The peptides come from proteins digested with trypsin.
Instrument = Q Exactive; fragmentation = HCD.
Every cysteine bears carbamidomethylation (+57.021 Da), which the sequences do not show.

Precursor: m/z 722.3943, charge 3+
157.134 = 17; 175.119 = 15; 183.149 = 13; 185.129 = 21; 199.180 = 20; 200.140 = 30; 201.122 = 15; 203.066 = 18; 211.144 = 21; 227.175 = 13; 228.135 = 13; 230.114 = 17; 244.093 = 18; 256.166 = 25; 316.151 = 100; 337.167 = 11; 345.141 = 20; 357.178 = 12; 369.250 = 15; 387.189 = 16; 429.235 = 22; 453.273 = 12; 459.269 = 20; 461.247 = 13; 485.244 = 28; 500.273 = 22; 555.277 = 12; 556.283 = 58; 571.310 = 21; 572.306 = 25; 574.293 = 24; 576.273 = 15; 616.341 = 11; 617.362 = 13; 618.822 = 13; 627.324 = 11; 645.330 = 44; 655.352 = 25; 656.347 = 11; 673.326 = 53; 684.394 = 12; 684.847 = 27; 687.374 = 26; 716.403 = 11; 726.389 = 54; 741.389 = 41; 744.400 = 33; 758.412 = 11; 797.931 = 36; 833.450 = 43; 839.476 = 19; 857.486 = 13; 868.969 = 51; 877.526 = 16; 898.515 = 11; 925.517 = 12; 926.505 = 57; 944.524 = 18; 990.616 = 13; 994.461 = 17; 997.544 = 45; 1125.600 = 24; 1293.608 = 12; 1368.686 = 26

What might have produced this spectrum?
{"SDLLAALIDQQASIAVAGSHGK": "99%"}

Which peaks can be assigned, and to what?
- y5, 485.244
- y6, 556.283
- y7, 655.352
- y8, 726.389
- y9, 839.476
- y10, 926.505
- y11, 997.544
- y12, 1125.600
- y14, 1368.686
- y14++, 684.847
- y15++, 741.389
- y16++, 797.931
- y17++, 833.450
- y18++, 868.969
- y19++, 925.517
- b2, 203.066
- b3, 316.151
- b4, 429.235
- b5, 500.273
- b6, 571.310
- b7, 684.394
- y13-NH3++, 618.822
- internal LA-CO, 157.134
- internal LA, 185.129
- internal LL-CO, 199.180
- internal SI, 201.122
- internal LL, 227.175
- internal VAG, 228.135
- internal DQ, 244.093
- internal LAA, 256.166
- internal IDQ, 357.178
- internal LLAA, 369.250

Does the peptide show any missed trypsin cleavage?
No, none.

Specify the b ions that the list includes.
b2, b3, b4, b5, b6 and b7.